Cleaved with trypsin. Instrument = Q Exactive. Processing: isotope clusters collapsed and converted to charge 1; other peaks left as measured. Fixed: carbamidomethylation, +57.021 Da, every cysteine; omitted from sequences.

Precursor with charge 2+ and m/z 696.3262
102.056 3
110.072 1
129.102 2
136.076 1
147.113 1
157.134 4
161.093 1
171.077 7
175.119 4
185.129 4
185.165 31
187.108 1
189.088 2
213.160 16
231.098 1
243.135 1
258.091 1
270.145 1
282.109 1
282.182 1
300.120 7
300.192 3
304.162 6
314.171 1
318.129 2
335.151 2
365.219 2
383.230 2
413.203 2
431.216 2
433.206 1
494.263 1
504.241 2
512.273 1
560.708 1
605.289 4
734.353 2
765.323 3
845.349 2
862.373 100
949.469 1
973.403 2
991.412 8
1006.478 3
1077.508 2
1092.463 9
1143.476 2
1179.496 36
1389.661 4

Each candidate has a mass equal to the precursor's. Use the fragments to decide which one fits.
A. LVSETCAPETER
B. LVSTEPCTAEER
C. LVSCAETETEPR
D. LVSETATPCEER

B

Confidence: 99%
Explained peaks:
| m/z | ion |
|---|---|
| 102.056 | imm(E) |
| 161.093 | int ST-CO |
| 171.077 | int ST-H2O |
| 175.119 | y1 |
| 185.165 | a2 |
| 187.108 | int VS |
| 189.088 | int ST |
| 213.160 | b2 |
| 231.098 | int TE |
| 258.091 | int PC |
| 282.182 | b3-H2O |
| 300.120 | int STE-H2O |
| 300.192 | b3 |
| 304.162 | y2 |
| 318.129 | int STE |
| 383.230 | b4-H2O |
| 433.206 | y3 |
| 504.241 | y4 |
| 512.273 | b5-H2O |
| 605.289 | y5 |
| 765.323 | y6 |
| 845.349 | y7-NH3 |
| 862.373 | y7 |
| 973.403 | y8-H2O |
| 991.412 | y8 |
| 1092.463 | y9 |
| 1179.496 | y10 |